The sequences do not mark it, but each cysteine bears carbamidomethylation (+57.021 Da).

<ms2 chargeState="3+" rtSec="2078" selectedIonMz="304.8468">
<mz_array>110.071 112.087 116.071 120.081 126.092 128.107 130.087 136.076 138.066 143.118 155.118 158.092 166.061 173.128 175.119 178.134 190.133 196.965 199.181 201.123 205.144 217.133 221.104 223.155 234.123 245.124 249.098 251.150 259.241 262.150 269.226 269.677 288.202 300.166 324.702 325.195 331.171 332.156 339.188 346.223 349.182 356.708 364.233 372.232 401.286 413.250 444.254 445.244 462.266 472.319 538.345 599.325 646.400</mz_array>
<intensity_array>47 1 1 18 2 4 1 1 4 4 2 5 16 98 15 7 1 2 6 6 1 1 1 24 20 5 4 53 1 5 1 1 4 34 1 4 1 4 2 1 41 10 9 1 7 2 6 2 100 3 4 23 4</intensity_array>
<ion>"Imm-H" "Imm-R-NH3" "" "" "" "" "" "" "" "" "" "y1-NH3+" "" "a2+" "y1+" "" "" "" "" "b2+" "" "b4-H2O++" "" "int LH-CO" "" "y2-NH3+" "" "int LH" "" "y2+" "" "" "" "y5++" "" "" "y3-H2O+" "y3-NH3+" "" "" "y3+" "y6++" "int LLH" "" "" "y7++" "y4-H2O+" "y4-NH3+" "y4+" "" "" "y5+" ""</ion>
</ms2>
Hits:
1) SLLHLSSR (firm, 99%)
Modifications: none
Elemental formula: C39H69N13O12
Error: -0.3 ppm
Explained intensity: 79%
From protein: Cullin-7 (CUL7, Q14999)
Position in protein: 1006-1013
Protein's organism: Homo sapiens
Precursor neutral mass: 911.519 Da
Order not fixed by the main ion series: none

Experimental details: Species sampled: Homo sapiens. Digestion: trypsin. The experiment used HCD for fragmentation.